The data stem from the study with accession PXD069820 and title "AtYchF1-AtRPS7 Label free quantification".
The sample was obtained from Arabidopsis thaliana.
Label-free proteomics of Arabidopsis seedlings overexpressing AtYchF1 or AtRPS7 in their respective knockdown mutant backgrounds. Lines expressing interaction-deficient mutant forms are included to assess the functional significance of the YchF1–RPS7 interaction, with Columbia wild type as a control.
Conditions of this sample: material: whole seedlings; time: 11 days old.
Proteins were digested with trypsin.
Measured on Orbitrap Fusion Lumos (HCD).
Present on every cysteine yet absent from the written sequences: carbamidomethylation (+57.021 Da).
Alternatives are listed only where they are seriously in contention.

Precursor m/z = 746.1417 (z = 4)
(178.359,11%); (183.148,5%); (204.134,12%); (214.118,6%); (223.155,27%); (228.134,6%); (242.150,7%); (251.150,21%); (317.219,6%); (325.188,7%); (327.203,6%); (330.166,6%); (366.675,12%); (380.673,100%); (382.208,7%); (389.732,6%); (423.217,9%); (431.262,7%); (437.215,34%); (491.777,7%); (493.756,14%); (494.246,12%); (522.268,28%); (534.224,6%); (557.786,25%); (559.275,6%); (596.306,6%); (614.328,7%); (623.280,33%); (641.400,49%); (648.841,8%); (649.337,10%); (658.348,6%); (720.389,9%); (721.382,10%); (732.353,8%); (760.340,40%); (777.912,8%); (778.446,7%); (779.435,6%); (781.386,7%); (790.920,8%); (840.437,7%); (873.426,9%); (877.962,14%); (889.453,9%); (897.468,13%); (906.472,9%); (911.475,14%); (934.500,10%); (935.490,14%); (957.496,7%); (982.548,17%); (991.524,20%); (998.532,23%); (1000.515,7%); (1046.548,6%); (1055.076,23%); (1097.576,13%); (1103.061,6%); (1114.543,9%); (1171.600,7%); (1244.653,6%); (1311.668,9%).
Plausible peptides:
#1 HINEEHILGAISIDKDVDGFHPLNIGK - very strong
Mods: none
Formula: C133H209N37O41
Error: -1.0 ppm
Share of listed intensity explained: 69%
Bond coverage: 18 of 26
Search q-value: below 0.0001
Protein: Bifunctional protein FolD 2 (FOLD2, Q9LHH7)
Position in protein: 110-136
Precursor neutral mass: 2980.538 Da
Explained peaks:
(178.359,11%) = ?; (183.148,5%) = ?; (204.134,12%) = y2; (214.118,6%) = ?; (223.155,27%) = a2; (228.134,6%) = int IN; (242.150,7%) = int LGA; (251.150,21%) = b2; (317.219,6%) = y3; (325.188,7%) = int PLN; (327.203,6%) = ?; (330.166,6%) = ?; (366.675,12%) = ?; (380.673,100%) = b6^2; (382.208,7%) = ?; (389.732,6%) = y7^2; (423.217,9%) = ?; (431.262,7%) = y4; (437.215,34%) = b7^2; (491.777,7%) = y9^2; (493.756,14%) = b8^2; (494.246,12%) = ?; (522.268,28%) = b9^2; (534.224,6%) = ?; (557.786,25%) = b10^2; (559.275,6%) = ?; (596.306,6%) = ?; (614.328,7%) = b11^2; (623.280,33%) = b5; (641.400,49%) = y6; (648.841,8%) = b12-H2O^2; (649.337,10%) = b12-NH3^2; (658.348,6%) = ?; (720.389,9%) = y13^2; (721.382,10%) = ?; (732.353,8%) = ?; (760.340,40%) = b6; (777.912,8%) = ?; (778.446,7%) = ?; (779.435,6%) = ?; (781.386,7%) = ?; (790.920,8%) = ?; (840.437,7%) = ?; (873.426,9%) = b7; (877.962,14%) = y16^2; (889.453,9%) = ?; (897.468,13%) = ?; (906.472,9%) = ?; (911.475,14%) = ?; (934.500,10%) = y17^2; (935.490,14%) = ?; (957.496,7%) = ?; (982.548,17%) = y9; (991.524,20%) = ?; (998.532,23%) = y19^2; (1000.515,7%) = b18^2; (1046.548,6%) = y20-NH3^2; (1055.076,23%) = y20^2; (1097.576,13%) = y10; (1103.061,6%) = ?; (1114.543,9%) = ?; (1171.600,7%) = ?; (1244.653,6%) = y23^2; (1311.668,9%) = y12.